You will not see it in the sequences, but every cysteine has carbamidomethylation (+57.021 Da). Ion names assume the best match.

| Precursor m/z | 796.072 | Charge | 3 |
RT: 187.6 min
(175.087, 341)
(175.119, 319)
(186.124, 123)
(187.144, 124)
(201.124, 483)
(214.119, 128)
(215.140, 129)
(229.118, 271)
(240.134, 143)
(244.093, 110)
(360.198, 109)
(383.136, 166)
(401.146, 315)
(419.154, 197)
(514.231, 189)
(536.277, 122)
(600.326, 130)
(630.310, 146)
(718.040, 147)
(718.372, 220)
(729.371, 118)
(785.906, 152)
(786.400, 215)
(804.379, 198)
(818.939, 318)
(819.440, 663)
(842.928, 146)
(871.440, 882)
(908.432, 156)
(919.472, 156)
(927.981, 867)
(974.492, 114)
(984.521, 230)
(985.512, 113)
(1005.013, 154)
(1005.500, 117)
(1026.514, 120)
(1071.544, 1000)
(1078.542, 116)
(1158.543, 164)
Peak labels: 175.119: y1 +R; 360.198: y3 +NA; 804.379: y7; 974.492: y9 +GL; 1071.544: y10 +P; 536.277: y10++; 600.326: y11++ +K; 729.371: y13++ +EE; 785.906: y14++ +L; 842.928: y15++ +N; 871.440: y16++ +G; 927.981: y17++ +L; 984.521: y18++ +I; 419.154: b3 +ESW[+15.9949]; 919.472: y17-NH3++; 401.146: b3-H2O; 514.231: b4-H2O; 1005.500: b18-NH3++; 201.124: int(LS)
Proposed sequence: ESW[+15.9949]ILGNLEEKPGLSIEDNAR - moderate, 70%

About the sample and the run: The proteins were cleaved with trypsin. Instrument and fragmentation method: Q Exactive, HCD.